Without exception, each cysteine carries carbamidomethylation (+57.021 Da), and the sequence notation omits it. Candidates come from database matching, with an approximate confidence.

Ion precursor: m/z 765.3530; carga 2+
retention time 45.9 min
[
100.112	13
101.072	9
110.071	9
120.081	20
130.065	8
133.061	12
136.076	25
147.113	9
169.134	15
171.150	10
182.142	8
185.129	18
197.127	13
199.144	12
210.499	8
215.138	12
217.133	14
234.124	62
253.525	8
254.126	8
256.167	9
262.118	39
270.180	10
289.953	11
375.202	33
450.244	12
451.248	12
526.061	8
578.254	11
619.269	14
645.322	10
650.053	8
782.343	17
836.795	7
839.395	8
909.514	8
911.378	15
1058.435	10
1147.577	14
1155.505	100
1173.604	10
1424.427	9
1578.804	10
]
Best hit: NFLPFEYNSNER (99%)
Formula: C69H96N18O22
Calculated mass: 1528.6947 Da
Precursor mass error: -2.1 ppm
Bond coverage: 6 of 11
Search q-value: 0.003
Neutral mass: 1528.691 Da
Residues the ladder does not order: N1-F2, N8-R12
Annotation: 120.081 is imm F; 136.076 is imm Y; 234.124 is a2; 262.118 is b2; 375.202 is b3; 578.254 is y9++; 619.269 is y5; 782.343 is y6; 911.378 is y7; 1058.435 is y8; 1155.505 is y9

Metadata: Proteolysis: trypsin. The fragmentation method was HCD, and the measurements were made on Q Exactive HF.